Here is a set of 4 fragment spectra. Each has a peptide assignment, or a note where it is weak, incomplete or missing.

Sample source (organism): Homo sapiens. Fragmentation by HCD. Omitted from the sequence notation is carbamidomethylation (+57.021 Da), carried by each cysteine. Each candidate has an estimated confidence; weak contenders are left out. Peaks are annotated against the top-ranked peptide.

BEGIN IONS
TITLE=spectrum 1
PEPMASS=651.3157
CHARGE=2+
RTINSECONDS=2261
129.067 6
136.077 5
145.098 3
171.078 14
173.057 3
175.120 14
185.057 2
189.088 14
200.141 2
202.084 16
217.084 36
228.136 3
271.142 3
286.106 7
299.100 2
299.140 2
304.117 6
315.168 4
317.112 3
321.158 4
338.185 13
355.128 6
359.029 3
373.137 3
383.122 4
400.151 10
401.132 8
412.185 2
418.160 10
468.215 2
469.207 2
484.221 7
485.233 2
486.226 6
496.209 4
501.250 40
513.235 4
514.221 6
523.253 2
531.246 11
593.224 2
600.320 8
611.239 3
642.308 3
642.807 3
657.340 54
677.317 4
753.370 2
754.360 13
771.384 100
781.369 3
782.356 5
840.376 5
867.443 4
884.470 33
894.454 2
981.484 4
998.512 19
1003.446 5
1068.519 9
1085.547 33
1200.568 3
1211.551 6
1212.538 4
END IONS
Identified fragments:
  771.384 y6
  657.340 y5
  501.250 y3
  217.084 b2
  884.470 y7
  1085.547 y9
  998.512 y8
  202.084 int. SN
  189.088 a2
  175.120 y1
  754.360 y6-NH3
  338.185 y2
  531.246 b5
  400.151 b4-H2O
  418.160 b4
  1068.519 y9-NH3
  600.320 y4
  401.132 b4-NH3
  286.106 b3-H2O
  484.221 y3-NH3
  304.117 b3
  514.221 b5-NH3
  136.077 Y immonium
  867.443 y7-NH3
  981.484 y8-NH3
  513.235 b5-H2O
  321.158 y2-NH3
  315.168 int. SNL
  317.112 int. DSN
  271.142 int. NGV
  642.807 parent-NH3++
  228.136 int. NL
  1200.568 y10
  642.308 parent-H2O++
  200.141 int. NL-CO
  299.100 int. DSN-H2O
Candidate sequences: {"TDSNLNGVYYR": 0.99}

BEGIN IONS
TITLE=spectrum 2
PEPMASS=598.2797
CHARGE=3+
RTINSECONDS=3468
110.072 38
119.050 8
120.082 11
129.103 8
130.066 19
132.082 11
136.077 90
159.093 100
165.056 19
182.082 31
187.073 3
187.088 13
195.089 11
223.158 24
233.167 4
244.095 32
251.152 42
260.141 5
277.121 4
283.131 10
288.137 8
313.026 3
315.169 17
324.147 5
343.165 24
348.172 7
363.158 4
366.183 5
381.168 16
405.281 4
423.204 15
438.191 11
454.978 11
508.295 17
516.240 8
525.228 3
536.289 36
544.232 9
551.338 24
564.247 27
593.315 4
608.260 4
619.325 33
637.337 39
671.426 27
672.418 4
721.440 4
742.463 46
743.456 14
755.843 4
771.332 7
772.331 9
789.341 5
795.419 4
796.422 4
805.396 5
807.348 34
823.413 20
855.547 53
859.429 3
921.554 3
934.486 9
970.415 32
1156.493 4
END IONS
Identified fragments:
  159.093 W immonium
  136.077 Y immonium
  251.152 b2
  637.337 b6
  110.072 H immonium
  536.289 b5
  807.348 y7
  619.325 b6-H2O
  970.415 y8
  182.082 y1
  564.247 y5
  223.158 a2
  823.413 b7
  508.295 a5
  381.168 int. GWH
  423.204 b4
  195.089 int. HG
  438.191 int. GWHG
  283.131 y2
  544.232 int. YGWH
  288.137 int. TW
  348.172 b3-H2O
  366.183 b3
  324.147 int. WH
  260.141 int. TW-CO
  789.341 y7-H2O
  795.419 a7
  1156.493 y9
Candidate sequences: {"HLDGITWYGWHGSTY": 0.99}

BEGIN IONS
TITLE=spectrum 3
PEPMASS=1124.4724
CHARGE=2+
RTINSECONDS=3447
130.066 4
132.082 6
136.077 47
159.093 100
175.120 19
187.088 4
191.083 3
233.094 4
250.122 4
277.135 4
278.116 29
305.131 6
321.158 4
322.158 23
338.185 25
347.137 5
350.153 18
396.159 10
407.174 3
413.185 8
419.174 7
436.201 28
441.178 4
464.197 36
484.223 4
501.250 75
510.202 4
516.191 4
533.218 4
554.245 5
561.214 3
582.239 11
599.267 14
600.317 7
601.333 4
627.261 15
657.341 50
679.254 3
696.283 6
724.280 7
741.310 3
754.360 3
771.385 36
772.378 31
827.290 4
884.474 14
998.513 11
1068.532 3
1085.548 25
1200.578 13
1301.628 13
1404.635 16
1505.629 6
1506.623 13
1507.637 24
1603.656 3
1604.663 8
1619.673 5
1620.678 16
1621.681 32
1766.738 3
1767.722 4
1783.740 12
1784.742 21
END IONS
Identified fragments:
  159.093 W immonium
  501.250 y3
  657.341 y5
  136.077 Y immonium
  464.197 b3
  771.385 y6
  1621.681 y13
  278.116 int. NY
  436.201 a3
  338.185 y2
  1085.548 y9
  322.158 a2
  1784.742 y14
  175.120 y1
  350.153 b2
  627.261 b4
  599.267 a4
  884.474 y7
  1200.578 y10
  1301.628 y11
  998.513 y8
  1604.663 y13-NH3
  600.317 y4
  1767.722 y14-NH3
  250.122 int. NY-CO
  484.223 y3-NH3
  321.158 y2-NH3
  754.360 y6-NH3
  1766.738 y14-H2O
Candidate sequences: {"YWNYCCTDSNLNGVYYR": 0.50, "YWYNCCTDSNLNGVYYR": 0.25}
The order of two neighbouring residues is in doubt.

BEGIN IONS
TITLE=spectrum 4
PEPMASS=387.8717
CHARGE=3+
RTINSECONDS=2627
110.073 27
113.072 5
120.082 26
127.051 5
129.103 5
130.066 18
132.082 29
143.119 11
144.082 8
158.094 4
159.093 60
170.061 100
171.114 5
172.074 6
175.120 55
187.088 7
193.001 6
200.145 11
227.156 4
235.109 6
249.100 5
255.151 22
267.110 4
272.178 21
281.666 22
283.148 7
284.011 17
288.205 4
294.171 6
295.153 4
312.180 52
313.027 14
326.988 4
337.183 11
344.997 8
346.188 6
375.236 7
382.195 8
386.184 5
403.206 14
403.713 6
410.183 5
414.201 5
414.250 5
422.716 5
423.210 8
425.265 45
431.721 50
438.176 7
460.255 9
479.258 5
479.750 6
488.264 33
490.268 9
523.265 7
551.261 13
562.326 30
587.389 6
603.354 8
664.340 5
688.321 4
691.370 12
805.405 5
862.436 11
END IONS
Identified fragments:
  159.093 W immonium
  175.120 y1
  312.180 y2
  431.721 y7++
  425.265 y3
  488.264 y8++
  562.326 y4
  110.073 H immonium
  281.666 y4++
  272.178 a2
  403.206 y6++
  691.370 y5
  337.183 y5-H2O++
  862.436 y7
  143.119 int. LG-CO
  423.210 y7-NH3++
  382.195 parent-NH3+++
  438.176 int. GNEH
  172.074 int. GN
  346.188 y5++
  294.171 y2-H2O
  479.750 y8-NH3++
  171.114 int. LG
  249.100 int. EH-H2O
  805.405 y6
  422.716 y7-H2O++
  479.258 y8-H2O++
  414.201 int. LGNE
  158.094 y1-NH3
  295.153 y2-NH3
  267.110 int. EH
Candidate sequences: {"WLGNEHIHR": 0.99}